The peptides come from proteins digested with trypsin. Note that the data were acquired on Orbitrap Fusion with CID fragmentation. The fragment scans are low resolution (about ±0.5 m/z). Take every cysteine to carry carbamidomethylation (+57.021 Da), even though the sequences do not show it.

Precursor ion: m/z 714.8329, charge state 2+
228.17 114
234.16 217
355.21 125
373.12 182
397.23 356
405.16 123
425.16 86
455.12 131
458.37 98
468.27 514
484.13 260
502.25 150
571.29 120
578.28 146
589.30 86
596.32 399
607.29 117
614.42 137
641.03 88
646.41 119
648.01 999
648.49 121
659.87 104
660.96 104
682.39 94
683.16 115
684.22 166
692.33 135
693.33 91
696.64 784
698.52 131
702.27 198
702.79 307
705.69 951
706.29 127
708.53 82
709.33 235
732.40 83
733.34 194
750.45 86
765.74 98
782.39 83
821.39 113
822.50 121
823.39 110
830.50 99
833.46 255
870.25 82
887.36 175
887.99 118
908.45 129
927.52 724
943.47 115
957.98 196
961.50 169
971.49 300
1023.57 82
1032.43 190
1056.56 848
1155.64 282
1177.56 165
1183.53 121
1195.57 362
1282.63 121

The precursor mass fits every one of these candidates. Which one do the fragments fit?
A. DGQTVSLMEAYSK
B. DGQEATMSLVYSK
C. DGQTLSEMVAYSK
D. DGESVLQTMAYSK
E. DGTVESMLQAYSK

Option: E; peptide: DGTVESMLQAYSK. Compare the matched b and y ions: 7 for A, 7 for B, 8 for C, 8 for D and 18 for E.

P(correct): 0.99
Peak assignments: [(234.16, "y2"), (355.21, "b4-H2O"), (373.12, "b4"), (397.23, "y3"), (468.27, "y4"), (484.13, "b5-H2O"), (502.25, "b5"), (571.29, "b6-H2O"), (578.28, "y5-H2O or y10++"), (589.30, "b6"), (596.32, "y5"), (692.33, "a7 or y6-NH3"), (702.27, "b7-H2O"), (705.69, "parent-H2O++"), (709.33, "y6"), (833.46, "b8"), (927.52, "y8"), (943.47, "b9-H2O"), (961.50, "b9"), (1032.43, "b10"), (1056.56, "y9"), (1155.64, "y10"), (1177.56, "b11-H2O"), (1195.57, "b11"), (1282.63, "b12")]